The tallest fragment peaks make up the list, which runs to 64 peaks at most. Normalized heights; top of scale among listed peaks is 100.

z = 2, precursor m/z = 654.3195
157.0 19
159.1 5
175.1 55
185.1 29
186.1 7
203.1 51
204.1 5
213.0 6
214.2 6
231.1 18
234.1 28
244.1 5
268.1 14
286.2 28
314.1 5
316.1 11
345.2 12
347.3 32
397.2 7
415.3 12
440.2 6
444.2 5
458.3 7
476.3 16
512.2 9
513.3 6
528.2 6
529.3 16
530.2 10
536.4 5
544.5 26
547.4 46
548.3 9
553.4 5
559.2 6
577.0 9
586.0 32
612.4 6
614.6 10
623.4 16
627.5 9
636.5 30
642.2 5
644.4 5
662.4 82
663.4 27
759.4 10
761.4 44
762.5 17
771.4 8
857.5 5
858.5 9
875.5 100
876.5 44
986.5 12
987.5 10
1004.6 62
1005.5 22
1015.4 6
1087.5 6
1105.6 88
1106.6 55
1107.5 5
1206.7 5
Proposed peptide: TTTENVDAELSK [0.99]
Mods: none | Calculated mass: 1306.6252 Da | Precursor error: -0.6 ppm | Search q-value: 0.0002 | Precursor neutral mass: 1306.624 Da | Order taken from the database: S11-K12
Annotated peaks:
  175.1 a2
  185.1 b2-H2O
  203.1 b2
  234.1 y2
  286.2 b3-H2O
  347.3 y3
  415.3 b4-H2O
  458.3 y4-H2O
  476.3 y4
  529.3 b5-H2O or y5-H2O
  544.5 y10-H2O^2
  547.4 y5
  548.3 y5 M+1
  553.4 y10^2
  644.4 y6-H2O
  662.4 y6
  663.4 y6 M+1
  761.4 y7
  762.5 y7 M+1
  857.5 y8-H2O
  858.5 y8-NH3
  875.5 y8
  876.5 y8 M+1
  986.5 y9-H2O
  1004.6 y9
  1005.5 y9 M+1
  1087.5 y10-H2O
  1105.6 y10
  1106.6 y10 M+1
  1206.7 y11

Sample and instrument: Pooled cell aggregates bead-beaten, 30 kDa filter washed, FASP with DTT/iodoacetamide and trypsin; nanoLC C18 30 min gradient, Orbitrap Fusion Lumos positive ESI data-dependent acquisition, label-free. enzyme=trypsin. Instrument: Orbitrap Fusion Lumos (fragmentation by HCD). Fragment tolerance: 0.5 m/z.